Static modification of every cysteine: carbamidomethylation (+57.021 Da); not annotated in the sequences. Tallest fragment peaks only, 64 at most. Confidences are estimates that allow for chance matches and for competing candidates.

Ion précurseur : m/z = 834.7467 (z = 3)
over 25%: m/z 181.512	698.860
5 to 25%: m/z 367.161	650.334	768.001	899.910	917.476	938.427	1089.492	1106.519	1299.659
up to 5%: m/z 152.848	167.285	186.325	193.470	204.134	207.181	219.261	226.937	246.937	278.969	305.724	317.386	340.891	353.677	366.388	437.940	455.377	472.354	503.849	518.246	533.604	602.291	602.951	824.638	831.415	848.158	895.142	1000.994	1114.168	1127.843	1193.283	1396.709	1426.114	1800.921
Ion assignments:
m/z 204.134: y2 +GK
m/z 917.476: y9
m/z 1299.659: y13
m/z 650.334: y13^2
m/z 1396.709: y14 +P
m/z 698.860: y14^2
m/z 938.427: b8
m/z 1106.519: b10 +PA
m/z 831.415: y17-H2O^2
m/z 1089.492: b10-NH3
m/z 367.161: int(PPGD)
Best hit: YLINM(+15.99)TADPAPPGDLPAMTAELGK
Confidence: low, 60%
Observed mass: 2501.218 Da

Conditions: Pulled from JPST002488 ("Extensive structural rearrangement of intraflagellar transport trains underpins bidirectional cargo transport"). In terms of species, the sample is from Chlamydomonas reinhardtii. Conditions of this sample: strain: CC-4422 (dhc1b-3, mt+); genotype: dhc1b-3 temperature-sensitive dynein-2 heavy chain mutant; material: cilia; treatment: 34 °C for 10 hours, in situ DSSO cross-linking; medium: Tris-acetate-phosphate (TAP); extract: DSSO cross-linked peptides, size exclusion chromatography fraction; fraction: SEC A4. Digestion of the proteins employed trypsin. The spectra were recorded on Orbitrap Eclipse.